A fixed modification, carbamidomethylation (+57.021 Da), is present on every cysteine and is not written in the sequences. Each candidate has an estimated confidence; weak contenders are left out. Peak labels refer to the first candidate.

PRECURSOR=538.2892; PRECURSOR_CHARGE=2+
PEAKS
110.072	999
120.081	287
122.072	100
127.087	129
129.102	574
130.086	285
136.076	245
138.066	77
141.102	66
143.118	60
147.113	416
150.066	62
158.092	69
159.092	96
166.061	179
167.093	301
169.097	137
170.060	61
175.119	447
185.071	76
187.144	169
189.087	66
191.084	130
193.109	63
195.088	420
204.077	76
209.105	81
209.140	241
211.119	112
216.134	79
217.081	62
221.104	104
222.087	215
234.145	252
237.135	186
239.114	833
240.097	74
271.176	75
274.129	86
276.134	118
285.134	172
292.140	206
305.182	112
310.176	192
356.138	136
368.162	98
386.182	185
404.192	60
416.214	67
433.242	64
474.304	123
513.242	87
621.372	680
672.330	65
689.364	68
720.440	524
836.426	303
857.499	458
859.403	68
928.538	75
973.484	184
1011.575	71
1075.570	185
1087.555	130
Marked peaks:
y1: 175.12
y4: 474.30
y5: 621.37
y6: 720.44
y7: 857.50
y8: 928.54
b3: 356.14
y1-NH3: 158.09
y2-NH3: 271.18
b3-CH4SO: 292.14
a2: 191.08
p: 1075.57
internal VFSV: 433.24
H immonium: 110.07
F immonium: 120.08
What it could be:
  M[Oxidation]AHVFSVLR (almost certain)
PTMs: oxidation on M1; Chemical formula: C48H78N14O12S; Calculated mass: 1074.5644 Da; Precursor mass error: -0.5 ppm; Bonds covered: 6 of 8; Neutral mass: 1074.564 Da; Residues the ladder does not order: S6-L8

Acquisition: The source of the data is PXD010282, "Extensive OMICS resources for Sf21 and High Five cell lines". Organisms in this study: Spodoptera frugiperda and Trichoplusia ni. The sample: strain: Sf21; material: cells; extract: tryptic peptides, high pH reversed-phase prefractionated; method: MaxQuant Andromeda peak list, HCD FTMS. Proteolysis: trypsin. Note that fragments of known charge are reported as if singly charged.